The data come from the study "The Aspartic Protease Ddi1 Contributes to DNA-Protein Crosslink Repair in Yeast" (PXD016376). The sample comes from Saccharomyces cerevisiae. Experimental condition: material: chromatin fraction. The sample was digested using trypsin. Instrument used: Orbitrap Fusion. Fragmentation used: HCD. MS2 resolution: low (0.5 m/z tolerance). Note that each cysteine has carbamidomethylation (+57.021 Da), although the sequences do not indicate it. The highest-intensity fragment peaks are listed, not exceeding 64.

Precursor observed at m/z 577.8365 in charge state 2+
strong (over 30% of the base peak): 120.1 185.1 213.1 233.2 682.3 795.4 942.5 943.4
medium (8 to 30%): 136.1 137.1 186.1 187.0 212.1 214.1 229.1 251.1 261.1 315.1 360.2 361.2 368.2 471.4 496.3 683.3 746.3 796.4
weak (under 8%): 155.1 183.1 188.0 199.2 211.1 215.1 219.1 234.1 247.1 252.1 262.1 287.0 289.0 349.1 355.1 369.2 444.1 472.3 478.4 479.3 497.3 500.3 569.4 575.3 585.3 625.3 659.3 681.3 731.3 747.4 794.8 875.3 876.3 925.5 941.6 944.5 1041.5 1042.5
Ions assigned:
120.1 immonium F
155.1 y1
185.1 a2
212.1 y2
213.1 b2
360.2 b3
361.2 b3 iso1
368.2 y4
479.3 y5-NH3
496.3 y5
497.3 y5 iso1
625.3 y6
659.3 b6
682.3 y7
683.3 y7 iso1
795.4 y8
796.4 y8 iso1
942.5 y9
1041.5 y10
Potential peptides:
#1 IVFLGEQGVGK(+8.01) (prob. 99%)
Mods: a heavy SILAC label on K11
Molecular formula: C47[13C]6H87N11[15N]2O15
Precursor mass error: -0.2 ppm
Bond coverage: 9 of 10
Residues the ladder does not order: G8-V9